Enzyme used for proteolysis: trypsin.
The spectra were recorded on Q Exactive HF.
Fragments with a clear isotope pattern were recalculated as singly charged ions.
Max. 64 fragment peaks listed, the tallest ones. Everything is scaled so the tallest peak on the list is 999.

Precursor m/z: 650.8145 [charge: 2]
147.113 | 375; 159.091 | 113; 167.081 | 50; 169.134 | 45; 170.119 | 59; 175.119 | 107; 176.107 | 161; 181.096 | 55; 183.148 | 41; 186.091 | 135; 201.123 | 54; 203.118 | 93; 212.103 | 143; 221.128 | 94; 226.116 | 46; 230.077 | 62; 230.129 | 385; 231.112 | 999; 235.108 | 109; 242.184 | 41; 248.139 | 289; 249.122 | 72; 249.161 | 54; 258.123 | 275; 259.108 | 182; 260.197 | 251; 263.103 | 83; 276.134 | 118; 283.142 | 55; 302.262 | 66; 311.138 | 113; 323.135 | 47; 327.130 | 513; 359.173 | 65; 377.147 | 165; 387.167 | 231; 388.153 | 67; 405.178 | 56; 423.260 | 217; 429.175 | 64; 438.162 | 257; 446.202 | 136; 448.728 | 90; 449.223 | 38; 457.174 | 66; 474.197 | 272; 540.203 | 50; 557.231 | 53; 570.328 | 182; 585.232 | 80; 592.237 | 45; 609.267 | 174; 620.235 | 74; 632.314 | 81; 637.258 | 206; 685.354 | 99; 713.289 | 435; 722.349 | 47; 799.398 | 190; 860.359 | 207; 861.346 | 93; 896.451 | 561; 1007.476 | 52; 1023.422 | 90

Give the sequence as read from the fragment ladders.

Precursor m/z 650.8145 at 2+ works out to 1299.614 Da neutral mass.

Series: y; read from: C-terminus; start: water plus a proton (19.018):
y1 147.113: +128.095 = K
y2 260.197: +113.084 = L/I
y3 423.260: +163.063 = Y
y4 570.328: +147.068 = F
y5 685.354: +115.026 = D
y6 799.398: +114.044 = N
y7 896.451: +97.053 = P
Difference between MH+ and the last y ion: 404.17 = an unread stretch

b series, reading in from the N-terminus, initial value a proton (1.007):
b2 276.134: +275.127 = possibly F + Q, or K + M(+15.99) (order not shown)
b3 405.178: +129.044 = E

The steps fix [275.127]EPNDFYLK, where a mass stands for residues that they leave open. Leu and Ile weigh the same, so both are written L.

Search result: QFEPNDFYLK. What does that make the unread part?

Gap 275.127 -> QF (275.127)
Its calculated mass is 1299.614 Da, and the precursor gives 1299.614.

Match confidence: 0.99
Fragment assignments: 896.45 = y7, 327.13 = internal PND, 713.29 = b6-H2O, 147.11 = y1, 248.14 = a2, 258.12 = b2-H2O, 474.20 = internal PNDF, 260.20 = y2, 387.17 = b3-H2O, 423.26 = y3, 860.36 = b7-H2O, 637.26 = internal PNDFY, 799.40 = y6, 570.33 = y4, 259.11 = b2-NH3, 377.15 = internal NDF, 212.10 = internal PN, 276.13 = b2, 311.14 = internal FY, 235.11 = internal DF-CO, 685.35 = y5, 861.35 = b7-NH3, 1023.42 = b8-H2O, 448.73 = y7 2+, 263.10 = internal DF, 388.15 = b3-NH3, 230.08 = internal ND, 405.18 = b3, 283.14 = internal FY-CO, 1007.48 = y8-H2O